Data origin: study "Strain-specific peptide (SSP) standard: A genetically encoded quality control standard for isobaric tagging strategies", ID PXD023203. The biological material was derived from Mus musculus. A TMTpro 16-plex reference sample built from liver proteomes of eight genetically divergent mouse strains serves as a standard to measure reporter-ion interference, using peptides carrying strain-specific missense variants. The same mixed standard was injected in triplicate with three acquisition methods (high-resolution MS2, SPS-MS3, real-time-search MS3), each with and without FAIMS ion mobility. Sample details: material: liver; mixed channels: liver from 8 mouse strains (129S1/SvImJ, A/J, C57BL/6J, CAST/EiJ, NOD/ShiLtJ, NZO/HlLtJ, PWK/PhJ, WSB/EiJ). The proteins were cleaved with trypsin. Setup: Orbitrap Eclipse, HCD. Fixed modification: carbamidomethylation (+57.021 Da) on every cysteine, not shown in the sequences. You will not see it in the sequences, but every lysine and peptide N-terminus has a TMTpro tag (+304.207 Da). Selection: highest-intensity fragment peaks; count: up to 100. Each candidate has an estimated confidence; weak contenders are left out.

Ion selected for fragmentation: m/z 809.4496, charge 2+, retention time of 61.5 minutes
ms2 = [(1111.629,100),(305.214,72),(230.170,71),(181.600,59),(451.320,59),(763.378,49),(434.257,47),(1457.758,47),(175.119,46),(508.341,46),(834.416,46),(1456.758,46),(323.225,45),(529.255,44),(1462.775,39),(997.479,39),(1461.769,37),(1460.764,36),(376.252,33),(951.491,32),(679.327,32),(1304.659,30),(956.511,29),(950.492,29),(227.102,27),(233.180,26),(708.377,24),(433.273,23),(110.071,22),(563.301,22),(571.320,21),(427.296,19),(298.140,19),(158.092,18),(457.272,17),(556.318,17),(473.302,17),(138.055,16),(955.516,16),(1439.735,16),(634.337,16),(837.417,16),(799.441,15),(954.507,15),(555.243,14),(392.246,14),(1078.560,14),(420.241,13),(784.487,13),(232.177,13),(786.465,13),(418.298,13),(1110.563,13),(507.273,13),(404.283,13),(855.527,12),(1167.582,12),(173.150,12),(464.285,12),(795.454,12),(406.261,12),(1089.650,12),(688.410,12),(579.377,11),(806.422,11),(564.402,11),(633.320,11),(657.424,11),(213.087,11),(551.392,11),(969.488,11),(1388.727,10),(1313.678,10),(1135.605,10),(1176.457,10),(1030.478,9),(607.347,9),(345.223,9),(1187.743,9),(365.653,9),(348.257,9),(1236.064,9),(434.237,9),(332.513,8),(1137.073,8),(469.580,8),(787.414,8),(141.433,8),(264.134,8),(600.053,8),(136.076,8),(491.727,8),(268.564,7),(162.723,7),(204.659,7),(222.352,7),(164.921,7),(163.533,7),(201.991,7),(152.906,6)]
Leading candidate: ET(fo)AEAYLGK 0.90
Theoretical neutral mass: 1616.8907 Da; Precursor error: -3.7 ppm; Explained intensity: 24%; Cleavages seen: 8 of 8; From protein: Endoplasmic reticulum chaperone BiP (Hspa5, P20029); Location: 156-164; Organism: Mus musculus
Marked peaks: 451.320 [y1]; 508.341 [y2]; 784.487 [y4]; 855.527 [y5]; 434.257 [b1]; 563.301 [b2]; 634.337 [b3]; 763.378 [b4]; 834.416 [b5]; 997.479 [b6]; 1110.563 [b7]; 1167.582 [b8]; 406.261 [a1]; 806.422 [a5]; 969.488 [a6]; 136.076 [imm(Y)]; 305.214 [whole tag]